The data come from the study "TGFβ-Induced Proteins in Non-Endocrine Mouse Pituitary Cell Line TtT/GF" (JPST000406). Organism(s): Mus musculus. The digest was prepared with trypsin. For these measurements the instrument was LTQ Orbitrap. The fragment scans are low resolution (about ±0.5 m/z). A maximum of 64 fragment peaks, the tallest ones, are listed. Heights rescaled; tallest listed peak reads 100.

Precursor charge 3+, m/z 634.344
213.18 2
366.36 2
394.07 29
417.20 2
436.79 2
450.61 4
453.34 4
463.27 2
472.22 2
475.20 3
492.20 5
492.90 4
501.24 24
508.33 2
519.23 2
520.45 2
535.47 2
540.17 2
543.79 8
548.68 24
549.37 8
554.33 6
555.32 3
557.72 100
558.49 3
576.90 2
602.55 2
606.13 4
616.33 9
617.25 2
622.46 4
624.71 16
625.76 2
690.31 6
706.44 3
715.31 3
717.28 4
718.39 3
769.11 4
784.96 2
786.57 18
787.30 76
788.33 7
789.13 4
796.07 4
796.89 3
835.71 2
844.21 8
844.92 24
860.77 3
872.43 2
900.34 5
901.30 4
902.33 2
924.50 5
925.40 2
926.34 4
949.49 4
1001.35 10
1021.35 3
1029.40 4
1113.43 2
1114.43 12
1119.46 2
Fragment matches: 472.22 = y3 | 690.31 = y5 | 787.30 = y6 | 394.07 = y6(2+) | 900.34 = y7 | 1029.40 = y8 | 844.92 = y14(2+) | 213.18 = b2 | 872.43 = b8 | 436.79 = b8(2+) | 1001.35 = b9 | 501.24 = b9(2+) | 1114.43 = b10 | 557.72 = b10(2+) | 715.31 = b13(2+) | 860.77 = b15(2+) | 548.68 = b10-H2O(2+) | 788.33 = y6 13C
Best match: VLSR(+6.02)PNAQELPSMYQR(+6.02) - high
PTMs: a heavy SILAC label on R4 and a heavy SILAC label on R16
Chemical formula: C69[13C]12H133N25O25S
Share of listed intensity explained: 65%
Backbone bonds with an ion: 7 of 15
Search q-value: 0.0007
Protein: Prohibitin-2 (Phb2, O35129)
Precursor neutral mass: 1900.010 Da
Order not shown by the fragments: V1-L2, S3-Q8, S12-M13, Y14-Q15